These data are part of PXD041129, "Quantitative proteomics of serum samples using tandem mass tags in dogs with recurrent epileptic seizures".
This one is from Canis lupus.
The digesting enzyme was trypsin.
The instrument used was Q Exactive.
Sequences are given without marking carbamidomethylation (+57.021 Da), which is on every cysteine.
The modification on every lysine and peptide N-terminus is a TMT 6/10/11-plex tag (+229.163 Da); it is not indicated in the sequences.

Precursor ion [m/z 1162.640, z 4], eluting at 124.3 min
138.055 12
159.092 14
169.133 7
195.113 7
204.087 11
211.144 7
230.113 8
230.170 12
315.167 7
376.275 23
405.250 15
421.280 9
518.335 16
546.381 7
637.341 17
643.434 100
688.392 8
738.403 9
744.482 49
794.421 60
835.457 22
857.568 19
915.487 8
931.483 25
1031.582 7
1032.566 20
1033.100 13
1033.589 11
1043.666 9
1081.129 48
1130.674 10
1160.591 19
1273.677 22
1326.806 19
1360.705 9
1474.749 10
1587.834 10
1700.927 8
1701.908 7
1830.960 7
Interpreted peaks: 376.28 = y1, 546.38 = y3, 643.43 = y4, 744.48 = y5, 857.57 = y6, 1130.67 = y8, 1326.81 = y10, 1081.13 = y18++, 931.48 = b7, 1160.59 = b9, 1273.68 = b10, 1360.71 = b11, 1474.75 = b12, 1587.83 = b13, 1700.93 = b14, 195.11 = int(PP), 211.14 = int(LP), 230.11 = int(TQ), 315.17 = int(LNS), 405.25 = int(LPPP), 421.28 = int(PPLL), 518.34 = int(PPPLL), 159.09 = immonium W, 230.17 = cleaved tag
Peptide: SGLNSGWTQLSNLLEVTGAESLPPPLLSTEPVSWITPGLK (0.90)
Mods: only the fixed ones
Calculated monoisotopic mass: 4646.5253 Da
Intensity explained: 67%
Bonds covered: 15 of 39
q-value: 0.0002
Precursor neutral mass: 4646.531 Da
Order not fixed by the main ion series: S1-W7, T8-Q9, E15-L22, P23-E30, P31-V32, S33-W34, G38-L39